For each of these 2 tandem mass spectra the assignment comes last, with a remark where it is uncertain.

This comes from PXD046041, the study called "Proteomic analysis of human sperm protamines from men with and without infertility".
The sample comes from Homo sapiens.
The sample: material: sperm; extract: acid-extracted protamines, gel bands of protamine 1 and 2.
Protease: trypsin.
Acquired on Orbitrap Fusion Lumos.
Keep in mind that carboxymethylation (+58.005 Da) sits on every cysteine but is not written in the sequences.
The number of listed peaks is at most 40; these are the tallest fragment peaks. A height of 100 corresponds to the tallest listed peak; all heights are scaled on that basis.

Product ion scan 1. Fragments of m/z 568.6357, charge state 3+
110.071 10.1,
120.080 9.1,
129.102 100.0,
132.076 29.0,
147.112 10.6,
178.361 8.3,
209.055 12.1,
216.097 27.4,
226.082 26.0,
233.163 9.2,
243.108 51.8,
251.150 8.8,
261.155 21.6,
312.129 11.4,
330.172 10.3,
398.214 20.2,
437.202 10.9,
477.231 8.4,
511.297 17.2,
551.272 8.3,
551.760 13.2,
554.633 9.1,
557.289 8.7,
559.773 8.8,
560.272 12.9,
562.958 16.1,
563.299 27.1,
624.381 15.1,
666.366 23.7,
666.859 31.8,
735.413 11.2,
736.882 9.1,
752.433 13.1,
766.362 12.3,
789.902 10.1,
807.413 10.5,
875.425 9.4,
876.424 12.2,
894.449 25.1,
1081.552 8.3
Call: SQRHLGGSQ[+0.9840]QLLHNK
Probability: 50%
Other contenders: SQ[+0.9840]RHLGGSQQLLHNK (30%); SQRHLGGSQQ[+0.9840]LLHNK (5%)
What each peak is (top candidate): 110.071 is imm. H, 129.102 is y1-H2O, 147.112 is y1, 216.097 is b2, 261.155 is y2, 398.214 is y3, 511.297 is y4, 562.958 is precursor-NH3^3, 624.381 is y5, 666.859 is y12^2, 735.413 is y6-NH3, 752.433 is y6

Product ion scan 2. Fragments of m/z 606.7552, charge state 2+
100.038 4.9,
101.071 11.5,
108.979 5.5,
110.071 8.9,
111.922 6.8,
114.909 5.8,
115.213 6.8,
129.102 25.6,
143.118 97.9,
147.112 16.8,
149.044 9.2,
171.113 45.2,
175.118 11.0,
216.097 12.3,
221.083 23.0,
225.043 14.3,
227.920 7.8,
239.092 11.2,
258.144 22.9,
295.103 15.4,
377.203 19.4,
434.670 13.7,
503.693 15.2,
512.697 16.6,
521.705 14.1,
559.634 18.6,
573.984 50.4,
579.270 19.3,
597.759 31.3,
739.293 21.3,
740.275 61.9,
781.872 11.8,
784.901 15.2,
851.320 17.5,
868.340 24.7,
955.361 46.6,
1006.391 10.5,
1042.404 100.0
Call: GLSSQCSN[+0.9840]TEK
Probability: 95%
Other contenders: nothing close
What each peak is: 101.071 is imm. Q, 129.102 is y1-H2O, 143.118 is a2, 147.112 is y1, 171.113 is b2, 216.097 is int SQ, 258.144 is b3, 377.203 is y3, 434.670 is y7^2, 512.697 is y9-H2O^2, 521.705 is y9^2, 579.270 is y5, 597.759 is precursor-H2O^2, 740.275 is y6, 851.320 is y7-NH3, 868.340 is y7, 955.361 is y8, 1042.404 is y9